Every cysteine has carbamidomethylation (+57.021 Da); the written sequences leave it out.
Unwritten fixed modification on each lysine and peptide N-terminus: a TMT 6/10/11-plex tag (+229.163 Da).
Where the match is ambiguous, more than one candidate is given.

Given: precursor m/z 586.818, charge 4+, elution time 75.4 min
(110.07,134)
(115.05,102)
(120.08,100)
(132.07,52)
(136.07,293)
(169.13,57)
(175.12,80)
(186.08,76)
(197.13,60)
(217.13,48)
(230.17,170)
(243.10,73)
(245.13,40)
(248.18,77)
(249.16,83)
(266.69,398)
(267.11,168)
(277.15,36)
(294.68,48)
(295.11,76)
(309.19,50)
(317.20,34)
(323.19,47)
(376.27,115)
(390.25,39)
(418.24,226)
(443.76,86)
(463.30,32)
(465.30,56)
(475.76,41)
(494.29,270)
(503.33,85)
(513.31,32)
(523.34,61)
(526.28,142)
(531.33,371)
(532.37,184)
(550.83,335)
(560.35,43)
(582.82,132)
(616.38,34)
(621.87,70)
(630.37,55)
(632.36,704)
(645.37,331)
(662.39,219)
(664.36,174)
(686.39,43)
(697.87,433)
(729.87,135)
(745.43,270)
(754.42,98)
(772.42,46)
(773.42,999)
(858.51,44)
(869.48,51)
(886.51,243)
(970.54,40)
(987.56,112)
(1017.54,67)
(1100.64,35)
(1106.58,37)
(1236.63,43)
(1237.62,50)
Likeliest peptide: STIGGQIMYLTGM(+15.99)VDKR
Est. probability: 99%
Could also be: none
Modifications: oxidation on M13; Elemental formula: C96[13C]8H176N24[15N]2O30S2; Calculated monoisotopic mass: 2343.2696 Da; Explained intensity: 82%; Backbone bonds with an ion: 12 of 16; Protein match: Eukaryotic peptide chain release factor GTP-binding subunit ERF3A (Gspt1, Q8R050); Species: Mus musculus; Precursor neutral mass: 2343.243 Da
Fragment assignments:
115.05 → int GG
136.07 → imm Y
175.12 → y1
186.08 → int GQ
217.13 → int IM-CO
230.17 → whole tag
243.10 → int GGQ
245.13 → int IM
249.16 → int YL-CO
266.69 → y2++
267.11 → int MY-CO
277.15 → int YL
295.11 → int MY
317.20 → b1
390.25 → a2
418.24 → b2
443.76 → y6-CH4SO++
475.76 → y6++
494.29 → y7-CH4SO++
503.33 → a3
513.31 → b3-H2O
526.28 → y7++
531.33 → b3
532.37 → y2
550.83 → y8-CH4SO++
582.82 → y8++
630.37 → y3-NH3
632.36 → y9-CH4SO++
645.37 → b5
664.36 → y9++
697.87 → y10-CH4SO++
729.87 → y10++
745.43 → a6
773.42 → b6
858.51 → a7
869.48 → b7-NH3
886.51 → b7
987.56 → y7-CH4SO
1017.54 → b8
1100.64 → y8-CH4SO

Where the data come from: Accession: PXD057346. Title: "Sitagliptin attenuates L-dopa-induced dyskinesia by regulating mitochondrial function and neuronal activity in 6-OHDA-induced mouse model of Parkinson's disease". The sample was taken from Mus musculus. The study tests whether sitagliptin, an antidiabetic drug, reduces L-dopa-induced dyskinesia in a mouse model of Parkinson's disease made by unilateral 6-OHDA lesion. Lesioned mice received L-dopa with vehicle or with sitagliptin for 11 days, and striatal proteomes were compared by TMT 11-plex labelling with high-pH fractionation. Proteins were proteolysed with trypsin. Recorded with HCD fragmentation (instrument: Orbitrap Exploris 240).